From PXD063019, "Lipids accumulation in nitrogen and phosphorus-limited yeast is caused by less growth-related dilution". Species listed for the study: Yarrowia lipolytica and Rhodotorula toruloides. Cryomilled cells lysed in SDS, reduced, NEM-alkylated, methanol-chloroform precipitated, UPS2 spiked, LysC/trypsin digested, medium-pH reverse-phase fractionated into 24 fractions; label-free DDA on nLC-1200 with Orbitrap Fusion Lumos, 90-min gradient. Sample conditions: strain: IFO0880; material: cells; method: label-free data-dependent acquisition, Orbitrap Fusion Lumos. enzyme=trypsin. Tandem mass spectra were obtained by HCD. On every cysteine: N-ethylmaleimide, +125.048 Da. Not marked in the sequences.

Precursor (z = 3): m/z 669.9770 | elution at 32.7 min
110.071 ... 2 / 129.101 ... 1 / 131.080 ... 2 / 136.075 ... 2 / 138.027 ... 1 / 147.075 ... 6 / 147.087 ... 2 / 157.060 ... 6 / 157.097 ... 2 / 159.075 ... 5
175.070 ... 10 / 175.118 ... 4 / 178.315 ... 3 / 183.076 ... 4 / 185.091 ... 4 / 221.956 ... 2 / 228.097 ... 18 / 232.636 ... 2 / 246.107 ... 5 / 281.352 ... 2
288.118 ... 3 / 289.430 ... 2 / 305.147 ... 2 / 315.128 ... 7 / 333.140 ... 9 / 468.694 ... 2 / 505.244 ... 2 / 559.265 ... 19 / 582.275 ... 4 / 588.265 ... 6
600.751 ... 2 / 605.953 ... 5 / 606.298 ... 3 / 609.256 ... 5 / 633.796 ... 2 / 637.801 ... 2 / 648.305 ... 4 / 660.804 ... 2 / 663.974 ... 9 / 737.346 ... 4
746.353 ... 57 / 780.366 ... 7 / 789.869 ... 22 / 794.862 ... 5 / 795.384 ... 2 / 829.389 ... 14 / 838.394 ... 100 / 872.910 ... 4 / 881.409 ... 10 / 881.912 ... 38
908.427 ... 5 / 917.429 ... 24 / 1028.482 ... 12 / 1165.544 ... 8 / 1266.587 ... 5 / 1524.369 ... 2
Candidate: SSASPSPQTHFTSSTMQAR
Certainty: 99%
Also possible: none in contention
Modified residues: none | Calculated mass: 2006.9116 Da | Mass error: -1.2 ppm | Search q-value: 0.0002 | Neutral mass: 2006.909 Da | Order not fixed by the main ion series: P7-Q8, T15-A18
Ion assignments: 175.118 -> y1, 606.298 -> y5, 780.366 -> y7, 881.409 -> y8, 1028.482 -> y9, 1165.544 -> y10, 1266.587 -> y11, 633.796 -> y11 2+, 746.353 -> y13 2+, 789.869 -> y14 2+, 838.394 -> y15 2+, 881.912 -> y16 2+, 917.429 -> y17 2+, 175.070 -> b2, 246.107 -> b3, 333.140 -> b4, 737.346 -> y13-H2O 2+, 829.389 -> y15-H2O 2+, 872.910 -> y16-H2O 2+, 908.427 -> y17-H2O 2+, 157.060 -> b2-H2O, 228.097 -> b3-H2O, 315.128 -> b4-H2O, 147.075 -> a2, 305.147 -> a4, 663.974 -> precursor-H2O 3+, 131.080 -> internal SA-CO, 157.097 -> internal SP-CO, 159.075 -> internal SA, 185.091 -> internal SP, 648.305 -> internal PSPQTH, 110.071 -> Imm-H